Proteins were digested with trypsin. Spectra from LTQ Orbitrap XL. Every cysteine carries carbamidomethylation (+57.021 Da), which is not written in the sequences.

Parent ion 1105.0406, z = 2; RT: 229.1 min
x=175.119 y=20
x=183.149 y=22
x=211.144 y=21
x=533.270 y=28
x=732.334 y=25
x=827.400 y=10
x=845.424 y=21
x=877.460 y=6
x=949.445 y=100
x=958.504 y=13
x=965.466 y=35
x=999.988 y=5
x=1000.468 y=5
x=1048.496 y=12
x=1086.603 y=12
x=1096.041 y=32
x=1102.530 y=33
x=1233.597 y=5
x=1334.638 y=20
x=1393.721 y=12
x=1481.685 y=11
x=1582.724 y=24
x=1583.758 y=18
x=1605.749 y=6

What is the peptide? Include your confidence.
#1 LPTPFATFTMHGFLDEATGR (99%)

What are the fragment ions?
y1 at 175.12 | a2 at 183.15 | b2 at 211.14 | y5 at 533.27 | y13-H2O 2+ at 732.33 | y15 2+ at 827.40 | y17 2+ at 949.45 | b9-H2O at 958.50 | y9 at 965.47 | y18 2+ at 999.99 | y19 2+ at 1048.50 | precursor-H2O 2+ at 1096.04 | y10 at 1102.53 | y12 at 1334.64 | y13 at 1481.69 | y14 at 1582.72